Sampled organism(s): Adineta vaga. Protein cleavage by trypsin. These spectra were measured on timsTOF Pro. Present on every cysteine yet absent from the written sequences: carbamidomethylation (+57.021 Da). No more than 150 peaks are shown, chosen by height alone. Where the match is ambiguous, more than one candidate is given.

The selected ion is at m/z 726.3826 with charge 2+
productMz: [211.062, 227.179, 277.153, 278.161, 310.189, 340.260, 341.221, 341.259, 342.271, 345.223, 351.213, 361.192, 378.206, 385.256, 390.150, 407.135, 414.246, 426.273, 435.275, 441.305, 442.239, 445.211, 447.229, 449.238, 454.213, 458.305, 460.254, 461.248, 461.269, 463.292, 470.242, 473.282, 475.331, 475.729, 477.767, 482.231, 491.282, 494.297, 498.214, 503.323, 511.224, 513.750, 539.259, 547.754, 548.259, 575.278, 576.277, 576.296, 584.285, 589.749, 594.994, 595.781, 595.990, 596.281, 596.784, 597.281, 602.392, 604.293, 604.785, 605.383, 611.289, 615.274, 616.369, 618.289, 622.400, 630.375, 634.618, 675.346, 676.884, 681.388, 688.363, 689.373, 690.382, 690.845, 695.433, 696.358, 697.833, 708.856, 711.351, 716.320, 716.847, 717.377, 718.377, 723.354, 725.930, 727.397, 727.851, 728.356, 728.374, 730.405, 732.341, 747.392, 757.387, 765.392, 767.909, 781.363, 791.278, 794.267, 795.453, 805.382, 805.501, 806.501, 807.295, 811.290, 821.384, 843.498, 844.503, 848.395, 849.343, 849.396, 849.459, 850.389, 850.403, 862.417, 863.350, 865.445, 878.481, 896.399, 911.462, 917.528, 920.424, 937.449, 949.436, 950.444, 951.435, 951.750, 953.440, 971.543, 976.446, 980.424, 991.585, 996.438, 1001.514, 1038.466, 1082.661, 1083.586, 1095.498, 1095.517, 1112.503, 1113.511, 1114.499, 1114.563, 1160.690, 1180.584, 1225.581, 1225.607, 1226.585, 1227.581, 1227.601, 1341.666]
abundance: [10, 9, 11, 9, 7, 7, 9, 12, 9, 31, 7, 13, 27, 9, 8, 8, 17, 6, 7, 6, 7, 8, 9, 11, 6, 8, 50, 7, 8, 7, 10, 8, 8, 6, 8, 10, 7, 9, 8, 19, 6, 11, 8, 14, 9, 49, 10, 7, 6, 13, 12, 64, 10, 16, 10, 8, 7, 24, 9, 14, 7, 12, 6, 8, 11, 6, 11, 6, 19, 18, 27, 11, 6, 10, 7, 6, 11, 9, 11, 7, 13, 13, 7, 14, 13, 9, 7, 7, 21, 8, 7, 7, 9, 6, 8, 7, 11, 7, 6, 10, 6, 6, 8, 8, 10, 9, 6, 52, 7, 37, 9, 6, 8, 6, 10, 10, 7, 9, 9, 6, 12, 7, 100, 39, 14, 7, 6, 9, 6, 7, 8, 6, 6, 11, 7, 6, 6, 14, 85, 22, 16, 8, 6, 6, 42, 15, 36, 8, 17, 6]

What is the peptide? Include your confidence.
LILYTCLDN(deam)GLR [almost certain, 99%]

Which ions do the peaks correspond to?
* 345.223 = y_3
* 460.254 = y_4
* 575.278 = y_5
* 688.363 = y_6
* 848.395 = y_7
* 949.436 = y_8
* 1112.503 = y_9
* 1225.581 = y_10
* 227.179 = b_2
* 340.260 = b_3
* 503.323 = b_4
* 442.239 = y_4-H2O
* 1095.498 = y_9-NH3
* 547.754 = y_9-H2O^2
* 604.293 = y_10-H2O^2
* 604.785 = y_10-NH3^2
* 475.331 = a_4
* 717.377 = precursor-H2O^2
* 548.259 = y_9-H2O^2 isotope
* 576.277 = y_5 isotope
* 689.373 = y_6 isotope
* 690.382 = y_6 2nd isotope
* 849.396 = y_7 isotope
* 850.403 = y_7 2nd isotope
* 950.444 = y_8 isotope
* 1113.511 = y_9 isotope
* 1226.585 = y_10 isotope
* 1227.581 = y_10 2nd isotope